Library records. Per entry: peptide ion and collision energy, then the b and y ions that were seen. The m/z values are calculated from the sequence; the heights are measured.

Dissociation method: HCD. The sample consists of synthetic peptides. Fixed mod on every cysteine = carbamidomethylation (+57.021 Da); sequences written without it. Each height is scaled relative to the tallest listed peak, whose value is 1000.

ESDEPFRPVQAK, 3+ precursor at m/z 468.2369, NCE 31
[
147.113 (Intensität 81) [y(1)+]
217.082 (Intensität 50) [b(2)+]
218.150 (Intensität 77) [y(2)+]
271.668 (Intensität 11) [y(5)++]
332.109 (Intensität 16) [b(3)+]
346.208 (Intensität 22) [y(3)+]
349.719 (Intensität 66) [y(6)++]
423.253 (Intensität 78) [y(7)++]
445.277 (Intensität 9) [y(4)+]
471.780 (Intensität 1000) [y(8)++]
536.301 (Intensität 106) [y(9)++]
542.330 (Intensität 83) [y(5)+]
593.814 (Intensität 130) [y(10)++]
637.330 (Intensität 58) [y(11)++]
698.431 (Intensität 15) [y(6)+]
845.499 (Intensität 15) [y(7)+]
942.552 (Intensität 19) [y(8)+]
]

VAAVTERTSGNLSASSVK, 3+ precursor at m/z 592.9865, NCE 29
[
147.113 (Intensität 31) [y(1)+]
171.113 (Intensität 249) [b(2)+]
242.150 (Intensität 145) [b(3)+]
246.181 (Intensität 17) [y(2)+]
333.213 (Intensität 13) [y(3)+]
341.218 (Intensität 20) [b(4)+]
420.245 (Intensität 19) [y(4)+]
491.282 (Intensität 20) [y(5)+]
543.781 (Intensität 6) [b(11)++]
578.314 (Intensität 67) [y(6)+]
600.323 (Intensität 5) [b(12)++]
603.826 (Intensität 27) [y(12)++]
668.347 (Intensität 70) [y(13)++]
691.398 (Intensität 14) [y(7)+]
718.871 (Intensität 558) [y(14)++]
768.405 (Intensität 307) [y(15)++]
803.923 (Intensität 1000) [y(16)++]
805.441 (Intensität 7) [y(8)+]
828.457 (Intensität 4) [b(8)+]
839.442 (Intensität 460) [y(17)++]
862.463 (Intensität 16) [y(9)+]
949.495 (Intensität 6) [y(10)+]
972.511 (Intensität 5) [b(10)+]
1050.543 (Intensität 5) [y(11)+]
1086.554 (Intensität 11) [b(11)+]
]

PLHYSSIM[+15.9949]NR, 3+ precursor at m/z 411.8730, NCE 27
[
174.605 (Intensität 22) [b(3)++]
175.119 (Intensität 80) [y(1)+]
211.144 (Intensität 39) [b(2)+]
218.602 (Intensität 30) [y(3)++]
256.137 (Intensität 74) [b(4)++]
275.144 (Intensität 110) [y(4)++]
289.162 (Intensität 269) [y(2)+]
299.653 (Intensität 309) [b(5)++]
318.660 (Intensität 28) [y(5)++]
343.169 (Intensität 91) [b(6)++]
348.203 (Intensität 442) [b(3)+]
399.711 (Intensität 7) [b(7)++]
436.197 (Intensität 1000) [y(3)+]
443.708 (Intensität 6) [y(7)++]
473.229 (Intensität 5) [b(8)++]
511.266 (Intensität 96) [b(4)+]
512.237 (Intensität 73) [y(8)++]
530.250 (Intensität 6) [b(9)++]
549.281 (Intensität 228) [y(4)+]
568.779 (Intensität 65) [y(9)++]
598.298 (Intensität 71) [b(5)+]
636.313 (Intensität 292) [y(5)+]
685.330 (Intensität 314) [b(6)+]
723.345 (Intensität 159) [y(6)+]
798.414 (Intensität 28) [b(7)+]
886.409 (Intensität 72) [y(7)+]
]

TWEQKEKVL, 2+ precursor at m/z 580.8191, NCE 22
[
132.102 (Intensität 36) [y(1)+]
231.170 (Intensität 283) [y(2)+]
288.134 (Intensität 518) [b(2)+]
359.265 (Intensität 65) [y(3)+]
417.177 (Intensität 142) [b(3)+]
437.256 (Intensität 119) [y(7)++]
465.738 (Intensität 172) [b(7)++]
488.308 (Intensität 52) [y(4)+]
515.272 (Intensität 1000) [b(8)++]
530.295 (Intensität 160) [y(8)++]
616.403 (Intensität 93) [y(5)+]
744.461 (Intensität 128) [y(6)+]
802.373 (Intensität 105) [b(6)+]
873.504 (Intensität 468) [y(7)+]
930.468 (Intensität 214) [b(7)+]
]

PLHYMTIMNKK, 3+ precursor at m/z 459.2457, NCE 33
[
147.113 (Intensität 206) [y(1)+]
174.605 (Intensität 9) [b(3)++]
211.144 (Intensität 53) [b(2)+]
256.137 (Intensität 125) [b(4)++]
260.649 (Intensität 60) [y(4)++]
275.208 (Intensität 283) [y(2)+]
317.191 (Intensität 65) [y(5)++]
321.657 (Intensität 69) [b(5)++]
348.203 (Intensität 777) [b(3)+]
367.715 (Intensität 46) [y(6)++]
372.181 (Intensität 78) [b(6)++]
389.251 (Intensität 382) [y(3)+]
433.235 (Intensität 31) [y(7)++]
511.266 (Intensität 546) [b(4)+]
514.767 (Intensität 26) [y(8)++]
520.291 (Intensität 1000) [y(4)+]
583.296 (Intensität 206) [y(9)++]
615.312 (Intensität 20) [b(10)++]
633.375 (Intensität 340) [y(5)+]
639.839 (Intensität 51) [y(10)++]
642.307 (Intensität 194) [b(5)+]
734.423 (Intensität 429) [y(6)+]
743.354 (Intensität 269) [b(6)+]
856.439 (Intensität 29) [b(7)+]
865.463 (Intensität 133) [y(7)+]
1028.527 (Intensität 141) [y(8)+]
]

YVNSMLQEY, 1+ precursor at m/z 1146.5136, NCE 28
[
182.081 (Intensität 368) [y(1)+]
263.139 (Intensität 456) [b(2)+]
311.124 (Intensität 151) [y(2)+]
377.182 (Intensität 661) [b(3)+]
439.182 (Intensität 426) [y(3)+]
464.214 (Intensität 1000) [b(4)+]
552.266 (Intensität 246) [y(4)+]
595.254 (Intensität 835) [b(5)+]
683.307 (Intensität 101) [y(5)+]
708.339 (Intensität 669) [b(6)+]
770.339 (Intensität 42) [y(6)+]
836.397 (Intensität 322) [b(7)+]
884.382 (Intensität 56) [y(7)+]
965.440 (Intensität 309) [b(8)+]
]

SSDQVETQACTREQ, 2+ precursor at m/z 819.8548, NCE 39
[
147.076 (Intensität 261) [y(1)+]
175.071 (Intensität 384) [b(2)+]
276.119 (Intensität 32) [y(2)+]
290.098 (Intensität 319) [b(3)+]
418.157 (Intensität 427) [b(4)+]
432.220 (Intensität 199) [y(3)+]
517.225 (Intensität 124) [b(5)+]
533.268 (Intensität 246) [y(4)+]
646.268 (Intensität 16) [b(6)+]
693.298 (Intensität 396) [y(5)+]
747.316 (Intensität 74) [b(7)+]
764.336 (Intensität 652) [y(6)+]
875.374 (Intensität 141) [b(8)+]
892.394 (Intensität 338) [y(7)+]
993.442 (Intensität 738) [y(8)+]
1106.442 (Intensität 23) [b(10)+]
1122.484 (Intensität 1000) [y(9)+]
1221.553 (Intensität 354) [y(10)+]
1349.611 (Intensität 24) [y(11)+]
1464.638 (Intensität 23) [y(12)+]
]

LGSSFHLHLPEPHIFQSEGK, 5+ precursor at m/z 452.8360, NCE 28
[
147.113 (Intensität 289) [y(1)+]
171.113 (Intensität 362) [b(2)+]
204.134 (Intensität 585) [y(2)+]
315.156 (Intensität 118) [b(6)++]
404.714 (Intensität 155) [y(7)++]
420.209 (Intensität 396) [y(4)+]
423.547 (Intensität 538) [y(11)+++]
440.227 (Intensität 472) [b(8)++]
473.243 (Intensität 172) [y(8)++]
484.918 (Intensität 168) [b(13)+++]
521.769 (Intensität 1000) [y(9)++]
548.267 (Intensität 164) [y(5)+]
590.309 (Intensität 203) [y(15)+++]
634.817 (Intensität 697) [y(11)++]
639.332 (Intensität 181) [y(16)+++]
668.343 (Intensität 643) [y(17)+++]
691.359 (Intensität 185) [y(12)++]
695.336 (Intensität 495) [y(6)+]
726.873 (Intensität 192) [b(13)++]
808.420 (Intensität 443) [y(7)+]
]

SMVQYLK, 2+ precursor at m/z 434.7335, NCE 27
[
147.113 (Intensität 89) [y(1)+]
219.080 (Intensität 297) [b(2)+]
260.197 (Intensität 70) [y(2)+]
318.148 (Intensität 24) [b(3)+]
325.697 (Intensität 46) [y(5)++]
423.260 (Intensität 181) [y(3)+]
446.207 (Intensität 9) [b(4)+]
551.319 (Intensität 234) [y(4)+]
609.270 (Intensität 10) [b(5)+]
650.387 (Intensität 1000) [y(5)+]
781.428 (Intensität 65) [y(6)+]
]

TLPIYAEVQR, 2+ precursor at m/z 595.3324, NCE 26
[
175.119 (Intensität 9) [y(1)+]
215.139 (Intensität 64) [b(2)+]
303.178 (Intensität 7) [y(2)+]
312.192 (Intensität 11) [b(3)+]
383.198 (Intensität 6) [y(6)++]
402.246 (Intensität 16) [y(3)+]
425.276 (Intensität 4) [b(4)+]
439.740 (Intensität 3) [y(7)++]
488.267 (Intensität 1000) [y(8)++]
531.289 (Intensität 30) [y(4)+]
544.809 (Intensität 8) [y(9)++]
588.339 (Intensität 2) [b(5)+]
602.326 (Intensität 71) [y(5)+]
659.376 (Intensität 1) [b(6)+]
765.389 (Intensität 290) [y(6)+]
878.473 (Intensität 44) [y(7)+]
975.526 (Intensität 210) [y(8)+]
]

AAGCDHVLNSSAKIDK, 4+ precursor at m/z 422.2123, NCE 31
[
143.081 (Intensität 732) [b(2)+]
147.113 (Intensität 896) [y(1)+]
200.103 (Intensität 47) [b(3)+]
252.163 (Intensität 54) [y(4)++]
262.140 (Intensität 627) [y(2)+]
287.682 (Intensität 125) [y(5)++]
331.198 (Intensität 179) [y(6)++]
374.714 (Intensität 316) [y(7)++]
375.224 (Intensität 789) [y(3)+]
431.735 (Intensität 198) [y(8)++]
442.905 (Intensität 113) [y(12)+++]
488.277 (Intensität 238) [y(9)++]
496.249 (Intensität 204) [y(13)+++]
503.319 (Intensität 442) [y(4)+]
515.256 (Intensität 1000) [y(14)+++]
537.811 (Intensität 90) [y(10)++]
538.935 (Intensität 363) [y(15)+++]
574.356 (Intensität 736) [y(5)+]
606.341 (Intensität 264) [y(11)++]
661.388 (Intensität 624) [y(6)+]
663.854 (Intensität 254) [y(12)++]
743.870 (Intensität 173) [y(13)++]
748.420 (Intensität 595) [y(7)+]
772.380 (Intensität 331) [y(14)++]
862.463 (Intensität 460) [y(8)+]
975.547 (Intensität 254) [y(9)+]
1074.615 (Intensität 86) [y(10)+]
1112.479 (Intensität 66) [b(11)+]
]

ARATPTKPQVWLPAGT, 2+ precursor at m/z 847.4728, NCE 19
[
228.146 (Intensität 29) [b(2)+]
345.177 (Intensität 1000) [y(4)+]
400.230 (Intensität 154) [b(4)+]
458.261 (Intensität 166) [y(5)+]
525.806 (Intensität 28) [b(10)++]
598.331 (Intensität 39) [b(6)+]
618.846 (Intensität 58) [b(11)++]
644.340 (Intensität 59) [y(6)+]
675.388 (Intensität 955) [b(12)++]
723.914 (Intensität 122) [b(13)++]
726.426 (Intensität 398) [b(7)+]
743.409 (Intensität 22) [y(7)+]
759.433 (Intensität 286) [b(14)++]
787.944 (Intensität 250) [b(15)++]
823.478 (Intensität 126) [b(8)+]
951.537 (Intensität 66) [b(9)+]
968.520 (Intensität 243) [y(9)+]
1050.605 (Intensität 140) [b(10)+]
1236.685 (Intensität 137) [b(11)+]
1294.715 (Intensität 48) [y(12)+]
1349.769 (Intensität 721) [b(12)+]
]